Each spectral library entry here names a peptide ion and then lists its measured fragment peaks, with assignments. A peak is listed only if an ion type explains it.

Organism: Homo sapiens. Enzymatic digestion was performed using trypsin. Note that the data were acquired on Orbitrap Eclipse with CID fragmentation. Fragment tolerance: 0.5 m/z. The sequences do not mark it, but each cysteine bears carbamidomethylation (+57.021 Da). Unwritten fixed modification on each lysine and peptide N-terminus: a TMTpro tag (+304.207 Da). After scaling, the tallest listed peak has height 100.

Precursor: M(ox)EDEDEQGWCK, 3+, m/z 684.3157
• [306.23]=8.35 <y2++>
• [399.23]=10.29 <y3++>
• [451.34]=44.56 <y1>
• [611.43]=100.00 <y2>
• [612.41]=6.24 <y2 13C>
• [618.85]=5.63 <b8-H2O++>
• [627.82]=36.69 <b8++>
• [711.98]=5.61 <b9-H2O++>
• [720.82]=22.00 <b9++>
• [797.53]=6.74 <y3>
• [825.34]=6.75 <b4>
• [854.50]=14.37 <y4>
• [940.43]=7.37 <b5>
• [1069.38]=10.53 <b6>
• [1197.57]=13.94 <b7>
• [1254.55]=26.07 <b8>
Match confidence: 99%